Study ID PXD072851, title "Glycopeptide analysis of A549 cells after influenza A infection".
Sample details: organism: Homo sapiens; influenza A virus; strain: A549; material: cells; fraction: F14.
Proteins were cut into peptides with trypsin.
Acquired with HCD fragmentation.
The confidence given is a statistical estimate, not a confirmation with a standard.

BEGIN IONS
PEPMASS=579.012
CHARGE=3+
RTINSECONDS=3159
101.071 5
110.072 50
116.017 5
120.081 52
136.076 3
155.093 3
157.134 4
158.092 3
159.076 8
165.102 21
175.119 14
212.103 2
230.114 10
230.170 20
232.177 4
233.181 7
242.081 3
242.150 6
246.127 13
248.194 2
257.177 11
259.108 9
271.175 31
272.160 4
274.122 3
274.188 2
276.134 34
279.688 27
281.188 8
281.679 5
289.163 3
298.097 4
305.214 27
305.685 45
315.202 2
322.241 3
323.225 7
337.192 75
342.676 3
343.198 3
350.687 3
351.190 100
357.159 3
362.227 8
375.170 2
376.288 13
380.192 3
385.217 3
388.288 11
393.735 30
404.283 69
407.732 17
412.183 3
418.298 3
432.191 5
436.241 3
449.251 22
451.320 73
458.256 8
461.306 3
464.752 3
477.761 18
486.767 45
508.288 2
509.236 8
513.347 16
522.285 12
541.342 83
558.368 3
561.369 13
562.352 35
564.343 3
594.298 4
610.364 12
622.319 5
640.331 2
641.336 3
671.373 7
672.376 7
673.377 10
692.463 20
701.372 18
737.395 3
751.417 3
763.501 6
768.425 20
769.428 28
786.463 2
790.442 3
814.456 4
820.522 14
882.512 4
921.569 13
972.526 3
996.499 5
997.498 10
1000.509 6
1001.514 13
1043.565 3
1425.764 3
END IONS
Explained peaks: 451.32 (y1) | 692.46 (y3) | 763.50 (y4) | 820.52 (y5) | 921.57 (y6) | 404.28 (b1) | 541.34 (b2) | 271.18 (b2++) | 701.37 (b3) | 351.19 (b3++) | 814.46 (b4) | 407.73 (b4++) | 458.26 (b5++) | 972.53 (b6) | 486.77 (b6++) | 1043.57 (b7) | 522.29 (b7++) | 561.37 (y2-H2O) | 562.35 (y2-NH3) | 281.68 (y2-NH3++) | 449.25 (b5-H2O++) | 477.76 (b6-H2O++) | 376.29 (a1) | 513.35 (a2) | 673.38 (a3) | 786.46 (a4) | 159.08 (int TG) | 212.10 (int TGA-H2O) | 230.11 (int TGA) | 242.15 (int LQ) | 246.13 (int C[Carbamidomethyl]I-CO) | 272.16 (int ITG) | 274.12 (int C[Carbamidomethyl]I) | 298.10 (int HC[Carbamidomethyl]) | 343.20 (int ITGA) | 357.16 (int C[Carbamidomethyl]IT-H2O) | 375.17 (int C[Carbamidomethyl]IT) | 432.19 (int C[Carbamidomethyl]ITG) | 101.07 (immonium Q) | 110.07 (immonium H) | 305.21 (intact tag)
Plausible peptides:
1. [TMTpro]-VHC[Carbamidomethyl]ITGALQK[TMTpro] (99%)
Molecular formula: C64[13C]14H133N17[15N]4O20S
Calculated monoisotopic mass: 1734.0108 Da
Precursor neutral mass: 1734.014 Da